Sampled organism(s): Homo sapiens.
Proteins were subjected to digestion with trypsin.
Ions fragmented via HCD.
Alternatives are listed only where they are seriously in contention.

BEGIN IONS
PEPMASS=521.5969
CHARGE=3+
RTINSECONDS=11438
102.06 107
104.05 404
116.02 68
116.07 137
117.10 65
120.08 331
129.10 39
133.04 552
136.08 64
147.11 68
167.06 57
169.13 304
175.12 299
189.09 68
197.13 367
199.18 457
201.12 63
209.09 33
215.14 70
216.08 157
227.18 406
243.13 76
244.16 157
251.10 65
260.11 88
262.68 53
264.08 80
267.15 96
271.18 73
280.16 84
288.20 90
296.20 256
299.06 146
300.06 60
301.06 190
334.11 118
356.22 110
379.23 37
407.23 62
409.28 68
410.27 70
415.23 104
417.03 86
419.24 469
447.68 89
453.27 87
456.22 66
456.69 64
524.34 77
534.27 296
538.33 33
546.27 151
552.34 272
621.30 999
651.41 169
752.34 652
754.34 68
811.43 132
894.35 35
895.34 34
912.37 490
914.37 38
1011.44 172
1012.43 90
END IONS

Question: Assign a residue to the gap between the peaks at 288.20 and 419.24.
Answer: The peaks are 131.04 apart, matching methionine (M) with residue mass 131.04.

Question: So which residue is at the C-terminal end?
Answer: R, arginine.

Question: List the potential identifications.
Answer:
- LLEPVVC[+57.0215]MSDMLR - 99%

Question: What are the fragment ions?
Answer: 102.06: immonium E, 104.05: immonium M, 133.04: immonium C(cam), 169.13: int. PV-28, 175.12: y1, 197.13: int. PV, 199.18: a2, 215.14: int. LE-28, 227.18: b2, 243.13: int. LE, 260.11: int. VC[+57.0215], 271.18: y2-17, 288.20: y2, 296.20: int. PVV, 334.11: int. MSD, 356.22: b3, 419.24: y3, 447.68: y7-18^2+, 453.27: b4, 456.22: int. PVVC[+57.0215], 456.69: y7^2+, 524.34: a5, 534.27: y4, 552.34: b5, 621.30: y5, 651.41: b6, 752.34: y6, 811.43: b7, 895.34: y7-17, 912.37: y7, 1011.44: y8

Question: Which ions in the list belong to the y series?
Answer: y1, y2, y3, y4, y5, y6, y7 and y8.